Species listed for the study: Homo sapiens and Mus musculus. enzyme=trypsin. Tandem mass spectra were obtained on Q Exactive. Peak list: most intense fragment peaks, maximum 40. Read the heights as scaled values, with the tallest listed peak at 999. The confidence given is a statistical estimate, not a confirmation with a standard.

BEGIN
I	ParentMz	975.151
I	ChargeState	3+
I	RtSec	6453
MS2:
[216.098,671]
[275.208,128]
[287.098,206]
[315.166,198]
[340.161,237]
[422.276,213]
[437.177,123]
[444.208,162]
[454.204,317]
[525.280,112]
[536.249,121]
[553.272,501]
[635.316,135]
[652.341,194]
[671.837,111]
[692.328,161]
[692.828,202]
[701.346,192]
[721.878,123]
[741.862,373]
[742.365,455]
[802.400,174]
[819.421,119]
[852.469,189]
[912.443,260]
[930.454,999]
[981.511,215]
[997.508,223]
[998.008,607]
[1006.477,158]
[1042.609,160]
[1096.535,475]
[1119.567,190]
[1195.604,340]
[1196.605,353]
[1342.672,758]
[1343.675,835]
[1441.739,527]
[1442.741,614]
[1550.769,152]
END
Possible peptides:
* SQVEKETQPGGQNVVFVDEGEMIFKK (99%)
Monoisotopic mass: 2922.4433 Da
Bonds covered: 15 of 25
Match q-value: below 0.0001
Taxon: Homo sapiens
Stretches of unproven order: S1-Q2, K5-E6, P9-N13, G20-I23
What each peak is: 275.208 [y2]; 422.276 [y3]; 852.469 [y7]; 981.511 [y8]; 1096.535 [y9]; 1195.604 [y10]; 1342.672 [y11]; 671.837 [y11(2+)]; 1441.739 [y12]; 997.508 [y18(2+)]; 216.098 [b2]; 315.166 [b3]; 444.208 [b4]; 701.346 [b6]; 802.400 [b7]; 930.454 [b8]; 692.328 [b13(2+)]; 741.862 [b14(2+)]; 819.421 [y14-NH3(2+)]; 912.443 [b8-H2O]; 340.161 [internal QPGG]; 454.204 [internal PGGQN]; 553.272 [internal PGGQNV]; 692.828 [b13(2+) isotope]; 742.365 [b14(2+) isotope]; 1196.605 [y10 isotope]; 1343.675 [y11 isotope]; 1442.741 [y12 isotope]